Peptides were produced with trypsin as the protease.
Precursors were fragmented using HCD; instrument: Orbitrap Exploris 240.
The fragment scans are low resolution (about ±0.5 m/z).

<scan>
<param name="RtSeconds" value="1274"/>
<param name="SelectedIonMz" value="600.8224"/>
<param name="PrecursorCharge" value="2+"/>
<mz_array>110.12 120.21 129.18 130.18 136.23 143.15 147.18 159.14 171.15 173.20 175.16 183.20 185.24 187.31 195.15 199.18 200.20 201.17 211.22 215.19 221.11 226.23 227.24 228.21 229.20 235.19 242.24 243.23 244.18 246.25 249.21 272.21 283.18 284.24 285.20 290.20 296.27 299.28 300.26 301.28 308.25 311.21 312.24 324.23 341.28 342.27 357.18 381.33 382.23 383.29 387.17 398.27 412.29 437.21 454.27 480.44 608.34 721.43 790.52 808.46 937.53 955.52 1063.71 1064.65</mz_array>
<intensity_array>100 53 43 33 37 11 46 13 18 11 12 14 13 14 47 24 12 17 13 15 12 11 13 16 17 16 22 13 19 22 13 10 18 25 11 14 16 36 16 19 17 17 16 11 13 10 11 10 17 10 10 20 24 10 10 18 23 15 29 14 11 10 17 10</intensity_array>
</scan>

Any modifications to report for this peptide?
Nope.

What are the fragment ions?
- 120.21: immonium F
- 129.18: y1-H2O
- 147.18: y1
- 195.15: b2
- 228.21: y2-H2O
- 229.20: y2-NH3
- 246.25: y2
- 290.20: b3-H2O
- 308.25: b3
- 437.21: b4
- 480.44: y4
- 608.34: b6
- 721.43: b7
- 790.52: b8-H2O
- 808.46: b8
- 937.53: b9-H2O
- 955.52: b9
- 1063.71: y10
- 1064.65: y10 M+1

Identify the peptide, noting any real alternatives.
HGIENGISFVK
Chance of being right: 99%

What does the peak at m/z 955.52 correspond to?
The identity of the m/z 955.52 peak is b9: the first 9 residues (HGIENGISF), charge 1+.

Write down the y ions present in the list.
y1, y2, y4 and y10.

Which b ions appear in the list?
b2, b3, b4, b6, b7, b8 and b9.